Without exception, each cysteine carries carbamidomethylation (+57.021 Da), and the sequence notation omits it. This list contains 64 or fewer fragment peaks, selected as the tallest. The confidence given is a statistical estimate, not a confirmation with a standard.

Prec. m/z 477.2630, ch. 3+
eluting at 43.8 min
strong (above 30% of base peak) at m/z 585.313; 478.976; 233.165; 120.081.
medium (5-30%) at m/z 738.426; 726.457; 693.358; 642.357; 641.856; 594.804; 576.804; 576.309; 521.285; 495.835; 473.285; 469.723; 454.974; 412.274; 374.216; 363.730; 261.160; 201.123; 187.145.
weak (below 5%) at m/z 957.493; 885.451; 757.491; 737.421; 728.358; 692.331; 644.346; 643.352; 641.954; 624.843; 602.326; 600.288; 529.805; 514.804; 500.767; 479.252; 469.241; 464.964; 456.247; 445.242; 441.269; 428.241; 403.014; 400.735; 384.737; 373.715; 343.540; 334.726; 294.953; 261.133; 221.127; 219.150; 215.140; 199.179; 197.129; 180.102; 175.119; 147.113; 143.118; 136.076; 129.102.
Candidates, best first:
- FLQRPWEVAQR (confidence 99%)
Chemical formula: C66H100N20O16 | Cleavages seen: 8 of 10 | From protein: Trafficking protein particle complex subunit 10 (TRAPPC10, P48553) | Residues: 320-330 | Species: Homo sapiens
Fragment matches: 120.081 imm(F) | 175.119 y1 | 233.165 a2 | 261.160 b2 | 374.216 y3 | 428.241 y10+++ | 473.285 y4 | 479.252 b7++ | 521.285 y8++ | 576.309 y9-H2O++ | 576.804 y9-NH3++ | 585.313 y9++ | 602.326 y5 | 641.856 y10++ | 642.357 y10++ M+1 | 885.451 y7 | 957.493 b7

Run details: The biological source of the sample is Homo sapiens. Method used for fragmentation: HCD.